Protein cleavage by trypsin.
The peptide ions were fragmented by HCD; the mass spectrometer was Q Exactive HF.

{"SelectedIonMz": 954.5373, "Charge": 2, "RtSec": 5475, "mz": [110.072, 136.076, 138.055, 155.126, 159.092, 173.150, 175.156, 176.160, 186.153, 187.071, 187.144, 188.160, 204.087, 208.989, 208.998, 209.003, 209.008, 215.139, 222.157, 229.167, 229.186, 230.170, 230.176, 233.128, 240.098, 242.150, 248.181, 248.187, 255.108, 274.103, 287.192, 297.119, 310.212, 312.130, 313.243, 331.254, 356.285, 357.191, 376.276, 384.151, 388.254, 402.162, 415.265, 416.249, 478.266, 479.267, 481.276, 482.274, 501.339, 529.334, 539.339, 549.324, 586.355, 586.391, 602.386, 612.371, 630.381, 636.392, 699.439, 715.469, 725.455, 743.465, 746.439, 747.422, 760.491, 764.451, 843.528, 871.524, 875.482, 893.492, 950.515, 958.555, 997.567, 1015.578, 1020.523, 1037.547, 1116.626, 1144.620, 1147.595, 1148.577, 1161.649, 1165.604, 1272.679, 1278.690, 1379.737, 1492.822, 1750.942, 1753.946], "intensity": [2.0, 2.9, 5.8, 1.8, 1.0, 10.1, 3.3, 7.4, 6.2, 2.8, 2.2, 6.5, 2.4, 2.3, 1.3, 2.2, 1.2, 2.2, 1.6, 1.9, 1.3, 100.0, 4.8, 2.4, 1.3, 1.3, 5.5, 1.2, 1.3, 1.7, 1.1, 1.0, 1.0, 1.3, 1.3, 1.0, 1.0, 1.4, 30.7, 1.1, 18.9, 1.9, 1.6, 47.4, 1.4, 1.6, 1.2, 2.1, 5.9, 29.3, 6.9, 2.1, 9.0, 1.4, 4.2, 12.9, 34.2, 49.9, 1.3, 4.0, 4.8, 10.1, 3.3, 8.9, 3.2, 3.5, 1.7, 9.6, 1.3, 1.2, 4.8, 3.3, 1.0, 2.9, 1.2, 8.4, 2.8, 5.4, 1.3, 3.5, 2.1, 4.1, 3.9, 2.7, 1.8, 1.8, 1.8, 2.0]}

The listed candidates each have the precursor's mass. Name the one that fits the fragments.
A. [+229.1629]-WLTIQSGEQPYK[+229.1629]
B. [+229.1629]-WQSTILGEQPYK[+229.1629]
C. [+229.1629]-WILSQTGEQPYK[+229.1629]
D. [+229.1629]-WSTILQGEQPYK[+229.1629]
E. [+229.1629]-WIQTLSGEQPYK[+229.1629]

A ([+229.1629]-WLTIQSGEQPYK[+229.1629]). b and y ion matches: 20 for A, 12 for B, 14 for C, 12 for D and 16 for E.

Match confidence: firm
Peak assignments: 136.076: Imm-Y | 159.092: Imm-W | 187.071: GE internal | 187.144: LT-CO internal | 215.139: LT internal | 230.170: tag ion | 242.150: IQ internal | 274.103: SGE internal | 376.276: y1 | 388.254: a1 | 402.162: QSGE internal | 416.249: b1 | 501.339: a2 | 529.334: b2 | 539.339: y2 | 602.386: a3 | 612.371: b3-H2O | 630.381: b3 | 636.392: y3 | 715.469: a4 | 725.455: b4-H2O | 743.465: b4 | 746.439: y4-H2O | 747.422: y4-NH3 | 764.451: y4 | 843.528: a5 | 871.524: b5 | 875.482: y5-H2O | 893.492: y5 | 950.515: y6 | 958.555: b6 | 997.567: b7-H2O | 1015.578: b7 | 1020.523: y7-NH3 | 1037.547: y7 | 1116.626: a8 | 1144.620: b8 | 1147.595: y8-H2O | 1148.577: y8-NH3 | 1165.604: y8 | 1272.679: b9 | 1278.690: y9 | 1379.737: y10 | 1492.822: y11